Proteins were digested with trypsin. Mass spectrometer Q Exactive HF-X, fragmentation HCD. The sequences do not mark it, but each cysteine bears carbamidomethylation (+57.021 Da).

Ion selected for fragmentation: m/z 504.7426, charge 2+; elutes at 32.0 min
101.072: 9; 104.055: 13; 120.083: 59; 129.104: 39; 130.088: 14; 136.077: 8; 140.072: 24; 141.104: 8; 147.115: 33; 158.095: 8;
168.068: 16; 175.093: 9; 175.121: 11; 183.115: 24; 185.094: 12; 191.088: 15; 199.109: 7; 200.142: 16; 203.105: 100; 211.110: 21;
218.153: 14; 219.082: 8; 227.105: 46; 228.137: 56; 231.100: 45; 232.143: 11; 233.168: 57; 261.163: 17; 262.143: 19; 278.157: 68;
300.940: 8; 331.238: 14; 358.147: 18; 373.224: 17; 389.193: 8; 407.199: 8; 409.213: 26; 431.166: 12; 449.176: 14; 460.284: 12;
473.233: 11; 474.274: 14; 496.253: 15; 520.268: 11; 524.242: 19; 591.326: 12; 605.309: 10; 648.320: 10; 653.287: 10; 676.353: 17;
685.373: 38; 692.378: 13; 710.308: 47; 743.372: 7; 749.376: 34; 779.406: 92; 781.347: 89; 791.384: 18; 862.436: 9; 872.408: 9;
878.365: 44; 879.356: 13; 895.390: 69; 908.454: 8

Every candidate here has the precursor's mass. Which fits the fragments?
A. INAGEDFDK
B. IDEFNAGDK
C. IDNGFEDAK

Result: A, INAGEDFDK. Ion types: b and y; matched: 9 for A, 3 for B and 3 for C.

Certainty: almost certain
Ion assignments:
781.347	y(7)+
895.390	y(8)+
120.083	imm(F)
228.137	b(2)+
710.308	y(6)+
878.365	y(8)-NH3+
129.104	y(1)-H2O+
147.115	y(1)+
409.213	y(3)+
211.110	b(2)-NH3+
524.242	y(4)+
262.143	y(2)+
200.142	a(2)+
130.088	y(1)-NH3+
653.287	y(5)+